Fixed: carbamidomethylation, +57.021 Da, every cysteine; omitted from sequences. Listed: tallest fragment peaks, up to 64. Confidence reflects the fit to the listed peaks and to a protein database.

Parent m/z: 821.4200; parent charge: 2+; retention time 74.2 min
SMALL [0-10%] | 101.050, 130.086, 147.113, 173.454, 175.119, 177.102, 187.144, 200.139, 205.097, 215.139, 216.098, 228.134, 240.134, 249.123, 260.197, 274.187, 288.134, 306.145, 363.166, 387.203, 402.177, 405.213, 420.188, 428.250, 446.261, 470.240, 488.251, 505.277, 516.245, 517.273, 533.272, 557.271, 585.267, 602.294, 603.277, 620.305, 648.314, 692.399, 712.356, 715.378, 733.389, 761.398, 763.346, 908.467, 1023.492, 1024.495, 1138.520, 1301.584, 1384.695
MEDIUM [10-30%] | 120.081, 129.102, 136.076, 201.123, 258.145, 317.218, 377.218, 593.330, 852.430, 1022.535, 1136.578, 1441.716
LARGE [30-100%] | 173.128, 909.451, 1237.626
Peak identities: 147.113 y(1) +K, 260.197 y(2) +L, 317.218 y(3) +G, 446.261 y(4) +E, 593.330 y(5) +F, 692.399 y(6) +V, 852.430 y(7) +C, 909.451 y(8) +G, 1022.535 y(9) +I, 1136.578 y(10) +N, 1237.626 y(11) +T, 1384.695 y(12) +F, 1441.716 y(13) +G, 201.123 b(2) +TV, 258.145 b(3) +G, 405.213 b(4) +F, 620.305 b(6) +TN, 733.389 b(7) +I, 129.102 y(1)-H2O, 130.086 y(1)-NH3, 428.250 y(4)-H2O, 712.356 y(13)-H2O++, 240.134 b(3)-H2O, 387.203 b(4)-H2O, 488.251 b(5)-H2O, 602.294 b(6)-H2O, 603.277 b(6)-NH3, 715.378 b(7)-H2O, 173.128 a(2), 377.218 a(4), 177.102 internal GF-CO, 200.139 internal NI-CO, 205.097 internal GF, 216.098 internal TN, 228.134 internal NI, 249.123 internal FT, 288.134 internal GFT-H2O, 306.145 internal GFT, 363.166 internal FTN, 420.188 internal GFTN, 120.081 immonium F
Potential peptides: {"TVGFTNIGCVFEGLK": "high, 99%"}
Theoretical neutral mass: 1640.8232 Da; Mass error: +1.4 ppm; Matched intensity: 84%; Cleavages seen: 13 of 14; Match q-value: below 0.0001; Source protein: Saccharopine dehydrogenase, putative (SMUL_2982, A0AA86AR64); Location: 302-316; Organism: Sulfurospirillum multivorans; Neutral mass: 1640.825 Da

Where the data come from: Species in the dataset: Sulfurospirillum multivorans and Sulfurospirillum cavolei NBRC 109482. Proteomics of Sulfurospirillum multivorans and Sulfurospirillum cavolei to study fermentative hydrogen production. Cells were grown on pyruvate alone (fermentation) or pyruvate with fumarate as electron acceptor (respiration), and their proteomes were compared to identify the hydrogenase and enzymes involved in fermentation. The sample: material: cells; extract: crude extract, short SDS gel cleanup. The proteins were cleaved with trypsin. For these measurements the instrument was Orbitrap Fusion and fragmentation was done by HCD.